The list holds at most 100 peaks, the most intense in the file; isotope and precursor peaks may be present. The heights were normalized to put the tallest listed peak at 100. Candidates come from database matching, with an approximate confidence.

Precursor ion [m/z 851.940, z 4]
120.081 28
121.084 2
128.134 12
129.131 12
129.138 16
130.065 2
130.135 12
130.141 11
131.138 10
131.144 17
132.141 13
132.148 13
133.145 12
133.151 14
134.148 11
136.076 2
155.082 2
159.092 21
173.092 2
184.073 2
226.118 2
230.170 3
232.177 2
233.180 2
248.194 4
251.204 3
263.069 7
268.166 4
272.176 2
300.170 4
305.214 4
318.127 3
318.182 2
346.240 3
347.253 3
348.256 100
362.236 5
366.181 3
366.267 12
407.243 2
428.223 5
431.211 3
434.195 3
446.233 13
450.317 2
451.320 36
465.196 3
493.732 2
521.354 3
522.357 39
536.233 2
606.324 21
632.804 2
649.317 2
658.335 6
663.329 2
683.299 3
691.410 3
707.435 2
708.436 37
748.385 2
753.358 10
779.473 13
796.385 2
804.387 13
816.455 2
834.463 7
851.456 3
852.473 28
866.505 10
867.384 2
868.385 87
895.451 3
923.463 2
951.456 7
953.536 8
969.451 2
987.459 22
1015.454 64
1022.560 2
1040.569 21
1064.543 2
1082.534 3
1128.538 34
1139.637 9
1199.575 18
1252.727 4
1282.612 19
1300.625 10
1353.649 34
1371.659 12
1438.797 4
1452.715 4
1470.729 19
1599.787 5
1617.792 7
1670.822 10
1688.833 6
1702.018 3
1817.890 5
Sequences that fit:
#1 [TMTpro]-GPM[Oxidation]M[Oxidation]DFLATAVFAFMWLVSSSAWAK[TMTpro] [0.99]
Modifications: a TMTpro tag on the N-terminus, oxidation on M3, oxidation on M4 and a TMTpro tag on K25
Formula: C147[13C]14H240N30[15N]4O40S3
Explained intensity: 77%
From protein: Synaptophysin (Syp, P07825)
Residues: 133-157
Organism: Rattus norvegicus
Order taken from the database: P2-M3, F14-M15
Fragment matches: y1 = 451.320, y2 = 522.357, y3 = 708.436, y4 = 779.473, y5 = 866.505, y6 = 953.536, y7 = 1040.569, y8 = 1139.637, y9 = 1252.727, y10 = 1438.797, b1 = 362.236, b3 = 606.324, b4 = 753.358, b5 = 868.385, b6 = 1015.454, b7 = 1128.538, b8 = 1199.575, b9 = 1300.625, b10 = 1371.659, b11 = 1470.729, b12 = 1617.792, b13 = 1688.833, y3-NH3 = 691.410, y7-H2O = 1022.560, b5-CH4SO = 804.387, b6-CH4SO = 951.456, b7-CH4SO = 1064.543, b9-H2O = 1282.612, b10-H2O = 1353.649, b11-H2O = 1452.715, b12-H2O = 1599.787, b13-H2O = 1670.822, b14-H2O = 1817.890, a6 = 987.459, internal-AT-H2O = 155.082, internal-AT = 173.092, internal-M[Oxidation]D = 263.069, internal-WL-CO = 272.176, internal-WL = 300.170, internal-MW = 318.127, internal-AVF = 318.182, internal-FAF = 366.181, internal-MWL = 431.211, internal-FMW = 465.196, internal-AFMW = 536.233, Imm-F = 120.081, Imm-W = 159.092, intact tag = 305.214, tag reporter = 128.134, tag reporter = 129.131, tag reporter = 129.138, tag reporter = 130.135, tag reporter = 130.141, tag reporter = 131.138, tag reporter = 131.144, tag reporter = 132.141, tag reporter = 132.148, tag reporter = 133.145, tag reporter = 133.151, tag reporter = 134.148, Imm-F+i = 121.084

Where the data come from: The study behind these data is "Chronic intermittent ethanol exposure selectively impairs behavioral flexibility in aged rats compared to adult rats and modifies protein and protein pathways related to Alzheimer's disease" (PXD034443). Sample source (organism): Rattus norvegicus. Sample conditions: material: hippocampus; time: aged (70 weeks old at start); tmt mix: ethanol gavage and water gavage rats; fraction: 21. Protease for the digest: trypsin. Data were collected on Q Exactive HF.